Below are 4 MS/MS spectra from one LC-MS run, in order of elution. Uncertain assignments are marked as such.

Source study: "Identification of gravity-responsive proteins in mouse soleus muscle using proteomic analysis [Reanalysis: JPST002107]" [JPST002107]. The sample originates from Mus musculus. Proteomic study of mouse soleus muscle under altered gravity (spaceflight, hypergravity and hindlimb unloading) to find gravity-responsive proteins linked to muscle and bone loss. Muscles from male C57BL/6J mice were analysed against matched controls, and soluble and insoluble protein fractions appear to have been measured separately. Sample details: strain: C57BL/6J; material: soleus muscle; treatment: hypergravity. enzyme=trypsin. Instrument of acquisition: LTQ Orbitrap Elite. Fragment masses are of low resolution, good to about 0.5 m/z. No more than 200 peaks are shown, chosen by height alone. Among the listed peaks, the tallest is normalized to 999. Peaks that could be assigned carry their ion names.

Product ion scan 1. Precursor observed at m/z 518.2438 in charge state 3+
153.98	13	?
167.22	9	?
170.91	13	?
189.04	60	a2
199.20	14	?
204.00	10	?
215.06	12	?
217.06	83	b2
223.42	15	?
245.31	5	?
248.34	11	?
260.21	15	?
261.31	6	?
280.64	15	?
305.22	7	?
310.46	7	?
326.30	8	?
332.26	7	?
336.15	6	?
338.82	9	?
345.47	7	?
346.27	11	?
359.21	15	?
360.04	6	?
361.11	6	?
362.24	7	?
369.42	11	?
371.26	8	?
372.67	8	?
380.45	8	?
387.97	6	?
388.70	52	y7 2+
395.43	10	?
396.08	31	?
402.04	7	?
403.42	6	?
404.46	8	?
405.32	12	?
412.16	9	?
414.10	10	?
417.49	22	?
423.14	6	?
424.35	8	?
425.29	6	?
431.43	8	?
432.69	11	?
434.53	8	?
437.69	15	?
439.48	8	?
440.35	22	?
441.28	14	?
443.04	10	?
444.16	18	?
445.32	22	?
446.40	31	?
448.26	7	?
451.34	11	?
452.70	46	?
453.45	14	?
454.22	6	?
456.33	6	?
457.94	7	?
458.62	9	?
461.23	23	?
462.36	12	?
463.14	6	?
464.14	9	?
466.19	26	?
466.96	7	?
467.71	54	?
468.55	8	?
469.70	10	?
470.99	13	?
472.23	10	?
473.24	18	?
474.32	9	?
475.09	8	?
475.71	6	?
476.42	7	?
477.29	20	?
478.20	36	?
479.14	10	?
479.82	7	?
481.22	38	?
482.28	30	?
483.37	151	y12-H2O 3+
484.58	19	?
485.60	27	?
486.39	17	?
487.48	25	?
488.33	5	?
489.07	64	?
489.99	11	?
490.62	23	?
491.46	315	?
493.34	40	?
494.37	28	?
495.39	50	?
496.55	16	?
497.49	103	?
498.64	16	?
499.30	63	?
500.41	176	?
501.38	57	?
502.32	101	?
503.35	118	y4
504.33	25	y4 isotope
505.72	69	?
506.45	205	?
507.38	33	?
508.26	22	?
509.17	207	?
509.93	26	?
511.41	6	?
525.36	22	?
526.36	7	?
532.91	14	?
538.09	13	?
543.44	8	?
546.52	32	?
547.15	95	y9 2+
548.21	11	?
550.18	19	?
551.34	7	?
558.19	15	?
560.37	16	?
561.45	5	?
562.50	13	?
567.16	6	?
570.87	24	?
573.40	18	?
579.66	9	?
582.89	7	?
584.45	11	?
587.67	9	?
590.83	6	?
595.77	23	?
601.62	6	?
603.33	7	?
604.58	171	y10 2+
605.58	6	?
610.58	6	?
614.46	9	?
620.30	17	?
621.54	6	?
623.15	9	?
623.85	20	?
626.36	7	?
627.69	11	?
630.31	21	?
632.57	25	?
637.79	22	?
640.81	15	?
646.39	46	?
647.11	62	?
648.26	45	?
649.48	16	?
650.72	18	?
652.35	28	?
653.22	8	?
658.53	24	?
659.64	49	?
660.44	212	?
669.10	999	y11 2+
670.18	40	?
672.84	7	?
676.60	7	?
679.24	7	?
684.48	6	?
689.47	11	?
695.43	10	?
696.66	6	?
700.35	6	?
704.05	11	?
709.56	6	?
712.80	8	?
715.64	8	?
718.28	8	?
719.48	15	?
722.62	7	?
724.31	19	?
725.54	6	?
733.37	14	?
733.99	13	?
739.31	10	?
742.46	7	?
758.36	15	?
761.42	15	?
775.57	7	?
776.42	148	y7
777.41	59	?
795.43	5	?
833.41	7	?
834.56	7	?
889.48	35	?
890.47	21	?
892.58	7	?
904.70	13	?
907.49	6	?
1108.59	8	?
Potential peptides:
#1 SEEDM(+57.02)KGSEDLKK (50%)
#2 SEEDMK(+57.02)GSEDLKK (15%)
#3 SEED(+57.02)MKGSEDLKK (5%)
The doubt is over which residue is modified.
Precursor neutral mass: 1551.710 Da

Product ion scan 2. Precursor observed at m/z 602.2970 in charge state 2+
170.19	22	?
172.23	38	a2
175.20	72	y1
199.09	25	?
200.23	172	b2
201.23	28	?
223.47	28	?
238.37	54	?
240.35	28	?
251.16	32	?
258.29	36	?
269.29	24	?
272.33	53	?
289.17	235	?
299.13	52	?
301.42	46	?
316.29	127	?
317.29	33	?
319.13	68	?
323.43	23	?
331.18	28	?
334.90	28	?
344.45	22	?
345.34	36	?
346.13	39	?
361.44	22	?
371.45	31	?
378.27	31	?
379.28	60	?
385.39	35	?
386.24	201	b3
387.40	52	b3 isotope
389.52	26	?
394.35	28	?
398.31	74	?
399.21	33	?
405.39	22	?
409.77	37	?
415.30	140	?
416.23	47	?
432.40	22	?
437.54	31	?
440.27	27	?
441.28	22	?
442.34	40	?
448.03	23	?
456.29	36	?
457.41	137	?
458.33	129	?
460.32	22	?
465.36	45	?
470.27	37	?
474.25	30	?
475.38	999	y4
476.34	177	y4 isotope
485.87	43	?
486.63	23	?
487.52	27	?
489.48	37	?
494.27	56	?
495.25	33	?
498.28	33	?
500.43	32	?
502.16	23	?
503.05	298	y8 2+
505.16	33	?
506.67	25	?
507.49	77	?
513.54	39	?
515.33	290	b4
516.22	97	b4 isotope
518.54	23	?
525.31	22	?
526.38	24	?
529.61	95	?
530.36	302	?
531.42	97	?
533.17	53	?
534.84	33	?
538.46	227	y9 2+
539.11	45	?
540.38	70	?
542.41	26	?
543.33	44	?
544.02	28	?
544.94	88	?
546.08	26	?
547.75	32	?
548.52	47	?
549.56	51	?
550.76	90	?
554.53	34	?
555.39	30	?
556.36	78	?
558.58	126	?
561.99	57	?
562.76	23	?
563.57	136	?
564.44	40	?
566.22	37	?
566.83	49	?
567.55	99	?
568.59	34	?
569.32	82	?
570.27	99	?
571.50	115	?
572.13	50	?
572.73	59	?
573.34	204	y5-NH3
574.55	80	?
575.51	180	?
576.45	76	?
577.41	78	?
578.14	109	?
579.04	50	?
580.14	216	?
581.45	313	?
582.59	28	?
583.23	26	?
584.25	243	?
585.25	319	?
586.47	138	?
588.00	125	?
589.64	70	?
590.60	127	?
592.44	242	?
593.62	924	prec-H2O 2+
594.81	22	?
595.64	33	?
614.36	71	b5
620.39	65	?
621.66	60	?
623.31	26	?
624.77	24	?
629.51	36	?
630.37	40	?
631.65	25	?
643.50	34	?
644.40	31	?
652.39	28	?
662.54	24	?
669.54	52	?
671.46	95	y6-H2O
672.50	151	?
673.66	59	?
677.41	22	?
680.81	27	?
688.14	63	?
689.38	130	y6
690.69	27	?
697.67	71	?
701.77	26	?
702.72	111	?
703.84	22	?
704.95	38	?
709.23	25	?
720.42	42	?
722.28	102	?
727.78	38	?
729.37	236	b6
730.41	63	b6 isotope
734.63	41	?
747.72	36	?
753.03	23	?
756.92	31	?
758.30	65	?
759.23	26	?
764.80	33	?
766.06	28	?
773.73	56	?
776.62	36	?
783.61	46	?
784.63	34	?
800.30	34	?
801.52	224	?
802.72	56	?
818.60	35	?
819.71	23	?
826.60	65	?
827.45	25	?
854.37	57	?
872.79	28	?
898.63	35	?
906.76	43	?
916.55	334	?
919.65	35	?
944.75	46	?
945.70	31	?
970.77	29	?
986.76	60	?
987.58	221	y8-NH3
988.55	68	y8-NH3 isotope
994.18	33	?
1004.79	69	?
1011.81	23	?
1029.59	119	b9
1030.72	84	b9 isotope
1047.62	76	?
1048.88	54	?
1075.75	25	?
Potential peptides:
#1 (+57.02)-AAWEVDSGRR (75%)
Precursor neutral mass: 1202.579 Da

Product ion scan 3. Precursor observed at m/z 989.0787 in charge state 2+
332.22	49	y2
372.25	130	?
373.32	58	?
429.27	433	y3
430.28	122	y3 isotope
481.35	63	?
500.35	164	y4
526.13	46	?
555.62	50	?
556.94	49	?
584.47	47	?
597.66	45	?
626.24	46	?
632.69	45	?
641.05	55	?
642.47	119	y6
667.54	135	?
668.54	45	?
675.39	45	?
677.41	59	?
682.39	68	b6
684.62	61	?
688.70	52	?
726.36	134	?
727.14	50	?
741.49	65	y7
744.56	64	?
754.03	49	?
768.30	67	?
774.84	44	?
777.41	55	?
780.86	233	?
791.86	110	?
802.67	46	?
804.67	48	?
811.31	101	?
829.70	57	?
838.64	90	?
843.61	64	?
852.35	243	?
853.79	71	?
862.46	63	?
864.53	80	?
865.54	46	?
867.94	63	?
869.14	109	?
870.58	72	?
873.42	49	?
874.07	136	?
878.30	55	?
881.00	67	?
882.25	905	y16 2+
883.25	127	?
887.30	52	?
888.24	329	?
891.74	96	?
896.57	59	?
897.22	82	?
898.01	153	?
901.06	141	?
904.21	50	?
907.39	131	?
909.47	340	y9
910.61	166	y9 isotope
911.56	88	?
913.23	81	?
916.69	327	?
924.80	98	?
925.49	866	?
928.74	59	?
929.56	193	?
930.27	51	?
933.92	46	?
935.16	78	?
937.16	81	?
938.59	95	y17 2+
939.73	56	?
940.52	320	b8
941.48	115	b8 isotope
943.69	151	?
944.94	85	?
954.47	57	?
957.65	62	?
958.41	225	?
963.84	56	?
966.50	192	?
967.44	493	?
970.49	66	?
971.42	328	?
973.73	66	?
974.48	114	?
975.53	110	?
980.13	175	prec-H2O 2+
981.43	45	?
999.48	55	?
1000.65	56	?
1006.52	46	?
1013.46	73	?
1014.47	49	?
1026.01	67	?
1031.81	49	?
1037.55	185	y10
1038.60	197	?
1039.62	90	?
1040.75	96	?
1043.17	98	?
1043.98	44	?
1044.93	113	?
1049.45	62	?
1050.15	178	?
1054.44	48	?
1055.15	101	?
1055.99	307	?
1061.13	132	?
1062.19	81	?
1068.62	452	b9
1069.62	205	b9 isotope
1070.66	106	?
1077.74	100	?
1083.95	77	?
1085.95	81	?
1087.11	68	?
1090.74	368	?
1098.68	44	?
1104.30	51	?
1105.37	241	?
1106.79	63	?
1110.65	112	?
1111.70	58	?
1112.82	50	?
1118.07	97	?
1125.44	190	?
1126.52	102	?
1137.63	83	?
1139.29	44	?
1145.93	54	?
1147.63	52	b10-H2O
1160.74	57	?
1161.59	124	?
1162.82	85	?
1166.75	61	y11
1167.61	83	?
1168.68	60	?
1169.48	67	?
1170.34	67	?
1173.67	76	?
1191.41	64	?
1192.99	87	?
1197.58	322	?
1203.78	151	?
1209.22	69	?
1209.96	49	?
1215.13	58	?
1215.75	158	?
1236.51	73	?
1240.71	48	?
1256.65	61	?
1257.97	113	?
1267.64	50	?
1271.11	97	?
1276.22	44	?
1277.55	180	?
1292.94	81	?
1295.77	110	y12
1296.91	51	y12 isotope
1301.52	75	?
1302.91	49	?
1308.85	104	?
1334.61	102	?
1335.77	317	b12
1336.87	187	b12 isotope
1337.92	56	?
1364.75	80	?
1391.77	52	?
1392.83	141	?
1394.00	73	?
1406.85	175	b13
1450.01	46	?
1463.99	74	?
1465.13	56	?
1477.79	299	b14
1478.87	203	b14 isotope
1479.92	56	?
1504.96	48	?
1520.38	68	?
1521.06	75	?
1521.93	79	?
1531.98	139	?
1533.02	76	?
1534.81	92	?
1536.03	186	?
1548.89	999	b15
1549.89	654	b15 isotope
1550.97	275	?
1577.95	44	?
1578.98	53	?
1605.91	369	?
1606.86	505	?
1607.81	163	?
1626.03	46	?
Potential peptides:
#1 TIPITREEKPAVAAAPK(+57.02)K (65%)
#2 TIPITREEKPAVAAAPKK(+57.02) (5%)
The doubt is over which residue is modified.
Precursor neutral mass: 1976.143 Da

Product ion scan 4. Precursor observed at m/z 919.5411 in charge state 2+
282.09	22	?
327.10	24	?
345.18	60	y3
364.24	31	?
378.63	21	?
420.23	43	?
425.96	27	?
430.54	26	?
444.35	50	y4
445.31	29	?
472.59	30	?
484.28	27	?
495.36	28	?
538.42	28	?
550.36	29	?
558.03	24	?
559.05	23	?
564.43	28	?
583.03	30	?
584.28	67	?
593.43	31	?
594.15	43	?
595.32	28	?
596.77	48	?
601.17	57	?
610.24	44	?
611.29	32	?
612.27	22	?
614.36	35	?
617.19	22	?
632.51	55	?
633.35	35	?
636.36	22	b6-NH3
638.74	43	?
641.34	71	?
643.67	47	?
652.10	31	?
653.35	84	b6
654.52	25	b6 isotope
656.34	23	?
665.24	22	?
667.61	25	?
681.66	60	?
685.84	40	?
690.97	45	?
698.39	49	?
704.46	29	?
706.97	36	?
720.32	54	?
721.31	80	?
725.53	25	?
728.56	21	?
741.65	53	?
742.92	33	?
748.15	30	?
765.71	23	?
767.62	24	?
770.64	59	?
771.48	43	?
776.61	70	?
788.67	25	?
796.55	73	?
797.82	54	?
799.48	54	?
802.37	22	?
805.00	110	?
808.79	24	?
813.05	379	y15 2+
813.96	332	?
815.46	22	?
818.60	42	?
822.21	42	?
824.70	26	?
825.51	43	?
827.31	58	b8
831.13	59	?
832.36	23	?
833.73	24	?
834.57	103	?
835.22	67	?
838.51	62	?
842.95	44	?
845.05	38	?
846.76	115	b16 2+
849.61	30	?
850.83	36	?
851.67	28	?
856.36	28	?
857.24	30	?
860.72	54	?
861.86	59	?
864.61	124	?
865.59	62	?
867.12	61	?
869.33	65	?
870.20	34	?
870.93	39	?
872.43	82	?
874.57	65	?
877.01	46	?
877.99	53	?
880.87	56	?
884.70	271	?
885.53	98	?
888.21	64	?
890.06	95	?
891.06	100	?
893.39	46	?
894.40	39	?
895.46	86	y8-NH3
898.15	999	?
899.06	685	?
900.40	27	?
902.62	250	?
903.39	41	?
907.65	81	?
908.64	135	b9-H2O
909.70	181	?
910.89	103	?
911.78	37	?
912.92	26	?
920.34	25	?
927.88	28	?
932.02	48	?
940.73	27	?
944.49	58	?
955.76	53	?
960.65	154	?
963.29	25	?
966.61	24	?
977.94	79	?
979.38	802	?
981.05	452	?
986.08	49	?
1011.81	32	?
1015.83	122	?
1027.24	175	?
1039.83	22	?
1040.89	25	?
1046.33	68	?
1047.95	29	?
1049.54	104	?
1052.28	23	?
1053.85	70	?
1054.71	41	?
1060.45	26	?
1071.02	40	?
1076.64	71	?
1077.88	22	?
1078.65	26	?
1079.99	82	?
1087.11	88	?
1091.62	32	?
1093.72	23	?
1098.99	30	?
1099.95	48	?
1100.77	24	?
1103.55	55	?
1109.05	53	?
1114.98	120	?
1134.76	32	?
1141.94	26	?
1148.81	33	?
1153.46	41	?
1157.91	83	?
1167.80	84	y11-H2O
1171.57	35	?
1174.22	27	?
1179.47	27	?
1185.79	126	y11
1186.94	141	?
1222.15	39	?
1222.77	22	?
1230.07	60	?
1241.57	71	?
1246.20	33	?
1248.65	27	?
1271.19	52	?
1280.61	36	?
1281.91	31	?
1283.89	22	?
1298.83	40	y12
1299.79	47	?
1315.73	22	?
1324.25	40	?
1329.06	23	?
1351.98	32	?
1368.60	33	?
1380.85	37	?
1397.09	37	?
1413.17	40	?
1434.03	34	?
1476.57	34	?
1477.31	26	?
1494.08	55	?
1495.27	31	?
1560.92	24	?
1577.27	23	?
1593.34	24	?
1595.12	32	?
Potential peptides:
#1 (+43.01)-GLPDNISSVLNKLVVVK (75%)
Precursor neutral mass: 1837.068 Da